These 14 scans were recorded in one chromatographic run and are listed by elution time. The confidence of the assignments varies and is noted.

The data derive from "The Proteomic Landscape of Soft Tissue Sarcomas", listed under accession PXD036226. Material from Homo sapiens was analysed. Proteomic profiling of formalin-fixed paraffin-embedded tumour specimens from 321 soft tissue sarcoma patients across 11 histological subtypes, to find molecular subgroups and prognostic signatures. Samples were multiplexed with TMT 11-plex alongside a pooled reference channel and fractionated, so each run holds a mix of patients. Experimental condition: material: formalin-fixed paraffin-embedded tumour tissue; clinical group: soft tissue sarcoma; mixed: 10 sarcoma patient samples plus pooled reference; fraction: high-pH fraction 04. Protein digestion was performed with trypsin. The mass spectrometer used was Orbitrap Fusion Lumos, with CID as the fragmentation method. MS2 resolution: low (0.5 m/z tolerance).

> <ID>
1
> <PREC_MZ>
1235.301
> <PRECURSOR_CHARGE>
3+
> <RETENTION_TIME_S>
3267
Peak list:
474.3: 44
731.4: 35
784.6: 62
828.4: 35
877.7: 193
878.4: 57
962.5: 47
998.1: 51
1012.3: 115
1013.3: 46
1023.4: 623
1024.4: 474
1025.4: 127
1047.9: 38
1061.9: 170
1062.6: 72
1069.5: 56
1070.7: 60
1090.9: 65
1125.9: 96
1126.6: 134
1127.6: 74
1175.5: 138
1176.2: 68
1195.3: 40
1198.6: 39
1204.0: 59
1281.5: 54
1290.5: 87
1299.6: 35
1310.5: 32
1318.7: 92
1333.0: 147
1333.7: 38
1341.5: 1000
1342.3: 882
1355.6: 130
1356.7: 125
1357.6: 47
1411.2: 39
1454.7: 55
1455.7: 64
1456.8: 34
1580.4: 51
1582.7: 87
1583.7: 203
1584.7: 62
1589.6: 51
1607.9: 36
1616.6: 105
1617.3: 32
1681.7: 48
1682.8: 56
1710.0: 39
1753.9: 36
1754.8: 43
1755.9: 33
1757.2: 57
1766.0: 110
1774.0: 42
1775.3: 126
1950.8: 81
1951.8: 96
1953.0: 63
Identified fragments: 877.7 b14++ | 1061.9 b18++ | 1333.0 y27++ | 1175.5 b21++ | 1126.6 y12 | 1355.6 y15 | 1356.7 y15 M+1 | 1012.3 b17++ | 1125.9 b20++ | 1951.8 y22 M+1 | 1582.7 y18 | 1950.8 y22 | 1127.6 y12 M+1 | 784.6 b12++ | 1682.8 y19 M+1 | 1069.5 y11 | 1454.7 y16 | 1681.7 y19 | 962.5 b16++ | 474.3 y4 | 1754.8 b14 M+1 | 1753.9 b14 | 731.4 y7 | 828.4 y8 | 1617.3 y33++
Proposed sequence: (+229.16)-GPSGP(+15.99)P(+15.99)GP(+15.99)DGNK(+229.16)GEP(+15.99)GVVGAVGTAGPSGPSGLP(+15.99)GER - doubtful / (+229.16)-GP(+15.99)SGPP(+15.99)GP(+15.99)DGNK(+229.16)GEP(+15.99)GVVGAVGTAGPSGPSGLP(+15.99)GER - doubtful / (+229.16)-GP(+15.99)SGP(+15.99)P(+15.99)GPDGNK(+229.16)GEP(+15.99)GVVGAVGTAGPSGPSGLP(+15.99)GER - doubtful
Precursor neutral mass: 3702.881 Da

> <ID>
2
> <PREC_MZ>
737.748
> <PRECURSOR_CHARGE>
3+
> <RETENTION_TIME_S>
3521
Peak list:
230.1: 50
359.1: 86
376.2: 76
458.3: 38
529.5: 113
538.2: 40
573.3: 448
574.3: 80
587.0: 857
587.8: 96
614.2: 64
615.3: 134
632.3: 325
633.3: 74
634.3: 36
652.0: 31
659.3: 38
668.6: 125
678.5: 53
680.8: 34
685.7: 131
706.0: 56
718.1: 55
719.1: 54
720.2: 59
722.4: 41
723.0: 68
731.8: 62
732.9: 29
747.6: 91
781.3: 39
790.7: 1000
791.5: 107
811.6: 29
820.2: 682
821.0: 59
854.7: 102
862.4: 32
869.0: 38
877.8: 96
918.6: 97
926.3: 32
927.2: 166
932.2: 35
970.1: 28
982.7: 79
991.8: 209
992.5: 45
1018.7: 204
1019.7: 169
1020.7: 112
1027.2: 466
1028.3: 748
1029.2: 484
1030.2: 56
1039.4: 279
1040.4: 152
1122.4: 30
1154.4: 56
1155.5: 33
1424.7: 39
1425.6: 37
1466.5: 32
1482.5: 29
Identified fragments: none made
Proposed sequence: none found
Precursor neutral mass: 2210.222 Da

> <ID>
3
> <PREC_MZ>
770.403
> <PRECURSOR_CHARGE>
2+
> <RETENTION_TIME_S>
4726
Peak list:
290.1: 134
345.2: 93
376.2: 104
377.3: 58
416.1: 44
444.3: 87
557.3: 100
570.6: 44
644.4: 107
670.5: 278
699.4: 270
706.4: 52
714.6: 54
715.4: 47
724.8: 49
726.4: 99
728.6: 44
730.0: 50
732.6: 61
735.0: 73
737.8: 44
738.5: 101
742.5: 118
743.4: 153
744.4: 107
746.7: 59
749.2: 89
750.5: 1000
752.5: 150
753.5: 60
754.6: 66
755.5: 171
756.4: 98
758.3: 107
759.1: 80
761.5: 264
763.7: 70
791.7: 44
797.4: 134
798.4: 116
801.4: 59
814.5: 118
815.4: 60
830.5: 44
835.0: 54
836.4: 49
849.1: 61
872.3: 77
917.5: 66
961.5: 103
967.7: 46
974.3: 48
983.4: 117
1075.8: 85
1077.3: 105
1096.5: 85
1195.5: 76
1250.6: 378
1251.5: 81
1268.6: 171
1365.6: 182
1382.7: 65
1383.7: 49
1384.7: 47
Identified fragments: 1250.6 b10 | 761.5 p-H2O++ | 1365.6 b11 | 743.4 b5 | 290.1 y2 | 814.5 b6 | 983.4 y9 | 644.4 b4 | 961.5 b7 | 557.3 b3 | 726.4 y6 or b5-NH3 | 345.2 b1 | 444.3 b2 | 1096.5 y10 | 1251.5 b10 M+1 | 1195.5 y11 | 815.4 b6 M+1 | 416.1 a2
Proposed sequence: (+229.16)-DVLSVAFSSDN(+0.98)R - confident
Calculated mass: 1538.7779 Da; Explained intensity: 32%; Source protein: Small ribosomal subunit protein RACK1 (RACK1, P63244); Organism: Homo sapiens; Precursor neutral mass: 1538.791 Da

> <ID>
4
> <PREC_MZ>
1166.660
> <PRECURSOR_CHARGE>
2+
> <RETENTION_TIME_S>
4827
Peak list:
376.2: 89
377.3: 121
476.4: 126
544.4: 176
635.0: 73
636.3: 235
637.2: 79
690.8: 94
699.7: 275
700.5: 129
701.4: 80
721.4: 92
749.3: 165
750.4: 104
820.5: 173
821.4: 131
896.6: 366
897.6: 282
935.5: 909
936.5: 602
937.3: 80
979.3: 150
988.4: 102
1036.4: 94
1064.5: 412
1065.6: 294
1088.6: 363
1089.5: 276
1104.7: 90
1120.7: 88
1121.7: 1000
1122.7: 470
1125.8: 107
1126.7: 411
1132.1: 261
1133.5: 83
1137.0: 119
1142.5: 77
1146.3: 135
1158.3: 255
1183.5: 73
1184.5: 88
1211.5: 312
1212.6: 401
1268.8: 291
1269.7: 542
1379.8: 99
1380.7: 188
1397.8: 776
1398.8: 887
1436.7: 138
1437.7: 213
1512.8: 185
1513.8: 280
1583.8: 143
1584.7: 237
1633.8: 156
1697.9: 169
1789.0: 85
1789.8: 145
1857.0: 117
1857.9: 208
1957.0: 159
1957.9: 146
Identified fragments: 1121.7 y8 | 935.5 b6 | 1397.8 y10 | 936.5 b6 M+1 | 1122.7 y8 M+1 | 1064.5 b7 | 896.6 y6 | 1211.5 b8 | 1065.6 b7 M+1 | 1268.8 y9 | 699.7 y10++ | 636.3 b3 | 1380.7 y10-NH3 | 1512.8 y11 | 544.4 y3 | 820.5 b5 | 749.3 b4 | 1957.0 b15 | 1957.9 b15 M+1 | 1583.8 y12 | 1436.7 b10 | 476.4 b2 | 377.3 b1 | 1857.0 y14 | 750.4 b4 M+1 | 1379.8 y10-H2O | 721.4 a4 | 1104.7 y8-NH3 | 376.2 y1 | 1789.0 b13 | 637.2 b3 M+1 | 635.0 y9++ | 1183.5 a8
Proposed sequence: (+229.16)-FVC(+57.02)LADEFPQPVRPAK(+229.16) - confident
Calculated mass: 2331.2815 Da; Explained intensity: 56%; Source protein: Uncharacterized protein C11orf96 (C11orf96, Q7Z7L8); Organism: Homo sapiens; Precursor neutral mass: 2331.305 Da

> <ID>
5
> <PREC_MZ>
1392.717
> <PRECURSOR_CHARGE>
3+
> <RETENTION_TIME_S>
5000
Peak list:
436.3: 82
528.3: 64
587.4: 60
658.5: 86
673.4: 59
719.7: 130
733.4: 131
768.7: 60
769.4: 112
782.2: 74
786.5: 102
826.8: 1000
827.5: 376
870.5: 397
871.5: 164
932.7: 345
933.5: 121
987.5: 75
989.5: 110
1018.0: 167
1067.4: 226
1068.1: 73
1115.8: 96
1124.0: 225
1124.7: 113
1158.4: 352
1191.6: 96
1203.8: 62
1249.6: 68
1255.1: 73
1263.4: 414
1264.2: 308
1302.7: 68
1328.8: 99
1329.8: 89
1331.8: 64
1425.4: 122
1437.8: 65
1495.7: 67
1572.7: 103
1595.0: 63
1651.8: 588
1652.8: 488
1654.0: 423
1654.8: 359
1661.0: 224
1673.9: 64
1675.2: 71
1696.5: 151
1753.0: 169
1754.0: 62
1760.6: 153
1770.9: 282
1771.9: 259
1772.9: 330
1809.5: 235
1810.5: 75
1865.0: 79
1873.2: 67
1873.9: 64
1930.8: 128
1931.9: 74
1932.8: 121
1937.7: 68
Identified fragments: 826.8 b12++ | 1651.8 b12 | 1652.8 b12 M+1 | 1263.4 y22++ | 870.5 b4 | 932.7 b14++ | 1770.9 y15 | 1771.9 y15 M+1 | 1067.4 b17++ | 1124.0 b18++ | 1018.0 b16++ | 871.5 b4 M+1 | 733.4 b10++ | 1930.8 y16 | 769.4 y6-NH3 or b11++ | 989.5 b15++ | 1572.7 y13 | 786.5 y6 | 1328.8 b9 | 1329.8 b9 M+1 | 658.5 b2 | 1931.9 y16 M+1 | 1302.7 b21++ | 1873.2 b31++ | 1437.8 a10 | 1673.9 y14 | 528.3 b7++ | 1203.8 b19++ | 587.4 b1 | 673.4 y5
Proposed sequence: (+229.16)-K(+229.16)APDAGGC(+57.02)LHADPDLGVLC(+57.02)PTGC(+57.02)QLQEALLQQER - confident
Calculated mass: 4175.0968 Da; Explained intensity: 55%; Source protein: Fibrinogen beta chain (FGB, P02675); Organism: Homo sapiens; Precursor neutral mass: 4175.129 Da

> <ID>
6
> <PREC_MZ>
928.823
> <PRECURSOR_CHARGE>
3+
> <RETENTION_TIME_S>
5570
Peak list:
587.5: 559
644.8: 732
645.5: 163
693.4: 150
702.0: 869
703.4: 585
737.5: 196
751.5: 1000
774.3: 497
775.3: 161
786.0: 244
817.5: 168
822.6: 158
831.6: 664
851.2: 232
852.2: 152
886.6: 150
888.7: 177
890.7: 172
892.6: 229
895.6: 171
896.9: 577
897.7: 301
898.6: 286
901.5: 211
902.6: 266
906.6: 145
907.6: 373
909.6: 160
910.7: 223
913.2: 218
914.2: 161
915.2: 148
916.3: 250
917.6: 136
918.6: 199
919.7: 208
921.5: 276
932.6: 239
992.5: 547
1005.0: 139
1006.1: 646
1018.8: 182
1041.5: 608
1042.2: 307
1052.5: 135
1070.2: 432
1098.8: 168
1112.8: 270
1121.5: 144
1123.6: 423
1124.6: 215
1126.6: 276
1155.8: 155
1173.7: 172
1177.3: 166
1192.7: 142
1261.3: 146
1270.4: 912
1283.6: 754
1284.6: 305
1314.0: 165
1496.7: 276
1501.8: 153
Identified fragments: none made
Proposed sequence: unassigned
Precursor neutral mass: 2783.447 Da

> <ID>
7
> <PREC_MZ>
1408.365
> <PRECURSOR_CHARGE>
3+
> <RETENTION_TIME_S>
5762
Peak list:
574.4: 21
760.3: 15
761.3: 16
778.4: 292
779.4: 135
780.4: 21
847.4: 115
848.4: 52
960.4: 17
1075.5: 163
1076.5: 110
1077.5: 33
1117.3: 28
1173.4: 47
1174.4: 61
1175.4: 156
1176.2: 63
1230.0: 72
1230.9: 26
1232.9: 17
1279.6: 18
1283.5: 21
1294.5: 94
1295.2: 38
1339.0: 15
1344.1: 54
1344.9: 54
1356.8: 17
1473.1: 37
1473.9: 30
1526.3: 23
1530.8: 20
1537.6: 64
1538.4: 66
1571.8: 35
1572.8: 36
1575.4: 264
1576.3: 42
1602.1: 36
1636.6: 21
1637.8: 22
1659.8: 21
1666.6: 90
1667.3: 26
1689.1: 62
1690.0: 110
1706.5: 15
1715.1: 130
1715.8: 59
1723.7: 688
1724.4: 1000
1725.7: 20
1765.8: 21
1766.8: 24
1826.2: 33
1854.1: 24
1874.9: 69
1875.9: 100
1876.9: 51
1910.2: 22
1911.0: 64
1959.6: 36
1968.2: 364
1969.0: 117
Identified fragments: 1723.7 b27++ | 778.4 y6 | 1075.5 b8 | 1175.4 y17++ | 779.4 y6 M+1 | 1715.1 b27-NH3++ | 847.4 b6 | 1076.5 b8 M+1 | 1294.5 b20++ | 1874.9 b16 | 1537.6 y12 | 1689.1 y27++ | 1174.4 b9 | 848.4 b6 M+1 | 1637.8 y13 M+1 | 1636.6 y13 | 574.4 b3 | 1279.6 y10 | 960.4 b7
Proposed sequence: (+229.16)-SQETGDLDVGGLQETDK(+229.16)IIEVEEEQEDPYLN(+0.98)DR - leaning / (+229.16)-SQETGDLDVGGLQETDK(+229.16)IIEVEEEQ(+0.98)EDPYLNDR - doubtful
Precursor neutral mass: 4222.073 Da

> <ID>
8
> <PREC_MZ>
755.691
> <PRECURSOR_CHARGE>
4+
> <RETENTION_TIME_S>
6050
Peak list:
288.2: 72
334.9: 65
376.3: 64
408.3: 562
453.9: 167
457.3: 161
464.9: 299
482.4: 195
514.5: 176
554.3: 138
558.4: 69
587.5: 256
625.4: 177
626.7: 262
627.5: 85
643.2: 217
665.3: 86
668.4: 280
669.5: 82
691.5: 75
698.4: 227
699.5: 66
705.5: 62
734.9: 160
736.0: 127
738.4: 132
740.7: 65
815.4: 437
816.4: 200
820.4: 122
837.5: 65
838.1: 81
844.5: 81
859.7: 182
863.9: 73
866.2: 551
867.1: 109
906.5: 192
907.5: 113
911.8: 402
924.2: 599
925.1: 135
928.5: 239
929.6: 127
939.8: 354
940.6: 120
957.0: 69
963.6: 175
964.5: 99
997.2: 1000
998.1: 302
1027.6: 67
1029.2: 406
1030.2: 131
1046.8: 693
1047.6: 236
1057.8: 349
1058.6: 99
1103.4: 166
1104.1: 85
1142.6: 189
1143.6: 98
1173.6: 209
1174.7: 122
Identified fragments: 997.2 y16++ | 1046.8 y17++ | 924.2 b12++ | 408.3 b5++ | 866.2 y14++ | 815.4 b5 | 1029.2 b14++ | 911.8 b21+++ | 939.8 y15++ | 1057.8 b15++ | 668.4 b4 | 587.5 y11++ | 928.5 b6 | 1173.6 y11 | 816.4 b5 M+1 | 482.4 y9++ | 906.5 y8 | 1142.6 b8 | 625.4 y5 | 963.6 y9 | 453.9 y8++ | 1103.4 y18++ | 457.3 b2 | 554.3 y4 | 738.4 y6 | 929.6 b6 M+1 | 1174.7 y11 M+1 | 907.5 y8 M+1 | 964.5 y9 M+1 | 1143.6 b8 M+1 | 669.5 b4 M+1 | 288.2 y2 | 1027.6 b7 | 837.5 y13++ | 334.9 b4++
Proposed sequence: (+229.16)-LNPNFLVDFGK(+229.16)E(+14.02)PLGPALAHELR - fairly confident
Calculated mass: 3018.7061 Da; Explained intensity: 70%; Source protein: Methanethiol oxidase (SELENBP1, Q13228); Organism: Homo sapiens; Precursor neutral mass: 3018.735 Da

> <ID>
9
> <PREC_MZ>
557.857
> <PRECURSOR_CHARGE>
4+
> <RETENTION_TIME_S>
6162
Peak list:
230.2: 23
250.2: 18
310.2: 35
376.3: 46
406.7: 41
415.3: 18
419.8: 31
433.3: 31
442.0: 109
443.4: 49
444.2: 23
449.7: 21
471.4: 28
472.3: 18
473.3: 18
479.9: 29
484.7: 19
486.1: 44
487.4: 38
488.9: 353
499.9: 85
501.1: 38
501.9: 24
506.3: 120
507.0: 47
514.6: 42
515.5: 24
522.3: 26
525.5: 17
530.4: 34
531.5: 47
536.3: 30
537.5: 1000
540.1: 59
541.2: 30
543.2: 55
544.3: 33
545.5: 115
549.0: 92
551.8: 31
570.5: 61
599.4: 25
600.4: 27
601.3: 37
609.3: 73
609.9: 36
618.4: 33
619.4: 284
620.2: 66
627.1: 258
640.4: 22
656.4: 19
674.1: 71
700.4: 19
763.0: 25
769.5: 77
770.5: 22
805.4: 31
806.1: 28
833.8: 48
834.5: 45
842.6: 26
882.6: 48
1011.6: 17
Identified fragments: 488.9 y5++ | 619.4 y4 | 627.1 b9++ | 506.3 b7++ | 545.5 y6++ | 442.0 b6++ | 769.5 b5 | 609.3 y7++ | 674.1 y8++ | 620.2 y4 M+1 | 882.6 b6 | 376.3 y1 | 433.3 y2 | 770.5 b5 M+1 | 640.4 b4 | 1011.6 b7
Proposed sequence: (+229.16)-ILLAELEQLK(+229.16)GQ(+0.98)GK(+229.16) - fairly confident
Calculated mass: 2227.3760 Da; Explained intensity: 39%; Source protein: Vimentin (VIM, P08670); Organism: Homo sapiens; Precursor neutral mass: 2227.399 Da

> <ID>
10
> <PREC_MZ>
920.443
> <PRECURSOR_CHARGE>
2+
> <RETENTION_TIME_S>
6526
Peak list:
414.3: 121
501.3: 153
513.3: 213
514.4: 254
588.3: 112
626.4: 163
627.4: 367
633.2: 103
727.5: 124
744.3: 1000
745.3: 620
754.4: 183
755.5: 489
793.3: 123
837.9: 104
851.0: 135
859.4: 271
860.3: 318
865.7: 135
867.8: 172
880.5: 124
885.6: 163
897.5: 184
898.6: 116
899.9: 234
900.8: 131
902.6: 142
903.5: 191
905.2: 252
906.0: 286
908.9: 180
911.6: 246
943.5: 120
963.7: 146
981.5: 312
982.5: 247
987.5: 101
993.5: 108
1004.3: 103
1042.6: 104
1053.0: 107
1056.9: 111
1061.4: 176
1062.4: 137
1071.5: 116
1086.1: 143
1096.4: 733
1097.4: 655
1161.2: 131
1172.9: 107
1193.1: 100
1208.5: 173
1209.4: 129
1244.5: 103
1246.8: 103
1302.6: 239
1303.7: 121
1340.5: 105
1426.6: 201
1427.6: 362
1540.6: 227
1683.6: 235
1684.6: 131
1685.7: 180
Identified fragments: 744.3 y6 | 1096.4 b8 | 745.3 y6 M+1 | 981.5 b7 | 859.4 y7 | 982.5 b7 M+1 | 911.6 p-H2O++ | 1426.6 y12 | 1061.4 y9 | 1208.5 y10 | 501.3 b3 | 1062.4 y9 M+1 | 1209.4 y10 M+1 | 414.3 b2
Proposed sequence: (+229.16)-ALSMFSDDFGSFMR - leaning
Precursor neutral mass: 1838.871 Da

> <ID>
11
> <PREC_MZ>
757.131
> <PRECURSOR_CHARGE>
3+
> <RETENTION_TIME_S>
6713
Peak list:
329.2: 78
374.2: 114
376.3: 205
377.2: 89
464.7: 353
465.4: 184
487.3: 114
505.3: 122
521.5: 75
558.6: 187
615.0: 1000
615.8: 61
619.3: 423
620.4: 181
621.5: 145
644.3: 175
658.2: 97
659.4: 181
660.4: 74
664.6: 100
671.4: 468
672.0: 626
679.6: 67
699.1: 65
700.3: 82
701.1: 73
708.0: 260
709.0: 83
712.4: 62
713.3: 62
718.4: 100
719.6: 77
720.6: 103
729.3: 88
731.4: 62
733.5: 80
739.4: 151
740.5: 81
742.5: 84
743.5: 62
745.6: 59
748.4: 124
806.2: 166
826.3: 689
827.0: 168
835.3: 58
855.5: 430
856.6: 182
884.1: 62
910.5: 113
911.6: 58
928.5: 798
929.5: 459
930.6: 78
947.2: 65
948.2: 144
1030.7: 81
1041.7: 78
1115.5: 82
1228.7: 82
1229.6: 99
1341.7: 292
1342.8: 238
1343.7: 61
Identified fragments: 615.0 b10++ | 928.5 y6 | 826.3 b14++ | 671.4 b11++ | 929.5 y6 M+1 | 855.5 b7 | 619.3 y3 | 464.7 y6++ | 1341.7 b11 | 708.0 y10++ | 1342.8 b11 M+1 | 376.3 y1 | 558.6 b9++ | 856.6 b7 M+1 | 620.4 y3 M+1 | 659.4 y9++ | 505.3 y2 | 487.3 y2-H2O | 910.5 y6-H2O | 718.4 y4 | 1115.5 b9 | 1228.7 b10 | 1041.7 y7 | 521.5 y7++ | 699.1 y10-H2O++
Proposed sequence: (+229.16)-IAEVGGVPYLLPLVNQ(+0.98)K(+229.16) - fairly confident / (+229.16)-IAEVGGVPYLLPLVN(+0.98)QK(+229.16) - doubtful
Calculated mass: 2268.3499 Da; Explained intensity: 63%; Source protein: Ester hydrolase C11orf54 (C11orf54, Q9H0W9); Organism: Homo sapiens; Precursor neutral mass: 2268.371 Da

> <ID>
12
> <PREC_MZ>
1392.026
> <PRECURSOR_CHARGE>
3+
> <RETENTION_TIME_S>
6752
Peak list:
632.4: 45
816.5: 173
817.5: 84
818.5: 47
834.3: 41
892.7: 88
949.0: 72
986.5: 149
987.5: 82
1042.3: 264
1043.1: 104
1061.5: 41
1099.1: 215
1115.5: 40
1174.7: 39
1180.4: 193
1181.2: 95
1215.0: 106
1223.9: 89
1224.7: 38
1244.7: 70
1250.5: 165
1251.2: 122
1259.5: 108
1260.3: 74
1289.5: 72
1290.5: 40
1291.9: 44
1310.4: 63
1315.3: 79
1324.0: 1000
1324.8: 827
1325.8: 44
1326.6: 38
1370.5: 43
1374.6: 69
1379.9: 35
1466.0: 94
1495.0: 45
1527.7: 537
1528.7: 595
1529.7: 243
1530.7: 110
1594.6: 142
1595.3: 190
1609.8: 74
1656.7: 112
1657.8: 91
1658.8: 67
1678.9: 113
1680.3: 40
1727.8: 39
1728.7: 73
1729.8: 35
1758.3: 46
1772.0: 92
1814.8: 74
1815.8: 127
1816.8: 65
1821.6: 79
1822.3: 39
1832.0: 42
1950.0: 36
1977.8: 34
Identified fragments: 1324.0 b19++ | 1528.7 y13 M+1 | 1527.7 y13 | 1099.1 b15++ | 1180.4 b16++ | 816.5 b3 | 1250.5 b18-H2O++ | 986.5 y8 | 1594.6 b24++ | 1678.9 b26++ | 1656.7 y14 | 1259.5 b18++ | 1466.0 b22++ | 1772.0 b27++ | 1657.8 y14 M+1 | 1223.9 b17++ | 892.7 b11++ | 817.5 b3 M+1 | 987.5 y8 M+1 | 1821.6 b28++ | 1315.3 b19-H2O++ | 1814.8 y16 | 1244.7 y10 | 632.4 y5 | 1115.5 y9 | 1727.8 y15 | 1977.8 y17
Proposed sequence: (+229.16)-NK(+229.16)DGYVQ(+0.98)VEEYIADLYSAEPGEEEPAWVQTER - tentative / (+229.16)-N(+0.98)K(+229.16)DGYVQVEEYIADLYSAEPGEEEPAWVQTER - doubtful
Precursor neutral mass: 4173.056 Da

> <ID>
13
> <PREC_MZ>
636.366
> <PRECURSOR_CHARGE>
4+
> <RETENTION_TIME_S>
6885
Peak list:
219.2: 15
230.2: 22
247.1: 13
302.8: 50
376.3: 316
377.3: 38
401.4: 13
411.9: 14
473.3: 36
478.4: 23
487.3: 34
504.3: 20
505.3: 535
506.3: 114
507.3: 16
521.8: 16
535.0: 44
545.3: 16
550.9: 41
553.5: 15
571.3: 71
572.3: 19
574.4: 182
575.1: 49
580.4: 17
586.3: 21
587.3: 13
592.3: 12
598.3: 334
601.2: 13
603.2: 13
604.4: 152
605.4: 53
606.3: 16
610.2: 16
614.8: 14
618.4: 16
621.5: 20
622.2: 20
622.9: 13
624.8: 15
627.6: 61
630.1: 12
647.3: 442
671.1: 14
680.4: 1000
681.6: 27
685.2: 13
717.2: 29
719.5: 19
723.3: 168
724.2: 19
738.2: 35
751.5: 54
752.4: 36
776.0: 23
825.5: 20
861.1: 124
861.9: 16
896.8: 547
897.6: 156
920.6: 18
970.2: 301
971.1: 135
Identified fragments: none made
Proposed sequence: no confident match
Precursor neutral mass: 2541.435 Da

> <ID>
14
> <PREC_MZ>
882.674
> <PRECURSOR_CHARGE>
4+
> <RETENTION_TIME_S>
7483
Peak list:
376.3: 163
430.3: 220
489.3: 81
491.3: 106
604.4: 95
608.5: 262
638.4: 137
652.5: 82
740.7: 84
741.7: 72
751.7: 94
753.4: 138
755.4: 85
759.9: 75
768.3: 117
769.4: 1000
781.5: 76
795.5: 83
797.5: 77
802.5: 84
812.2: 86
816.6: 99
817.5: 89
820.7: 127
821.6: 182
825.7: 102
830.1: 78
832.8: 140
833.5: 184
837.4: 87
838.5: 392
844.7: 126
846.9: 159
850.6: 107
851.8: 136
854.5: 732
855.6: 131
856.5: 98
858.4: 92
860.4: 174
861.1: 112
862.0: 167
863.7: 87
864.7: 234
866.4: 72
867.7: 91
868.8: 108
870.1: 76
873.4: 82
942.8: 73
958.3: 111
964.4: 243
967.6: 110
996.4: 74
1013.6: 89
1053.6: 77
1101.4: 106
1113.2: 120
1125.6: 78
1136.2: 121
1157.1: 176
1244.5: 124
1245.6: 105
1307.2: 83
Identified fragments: 769.4 y4 | 376.3 y1 | 638.4 y3 | 1113.2 y16++ | 491.3 y2 | 755.4 b5 | 866.4 y5-NH3
Proposed sequence: (+229.16)-QALVNC(+57.02)NWSSFNDETC(+57.02)LMMINMFDK(+229.16) at M+1 - fairly confident
Calculated mass: 3525.6265 Da; Explained intensity: 18%; Source protein: Peflin (PEF1, Q9UBV8); Organism: Homo sapiens; Precursor neutral mass: 3526.667 Da (M+1 peak)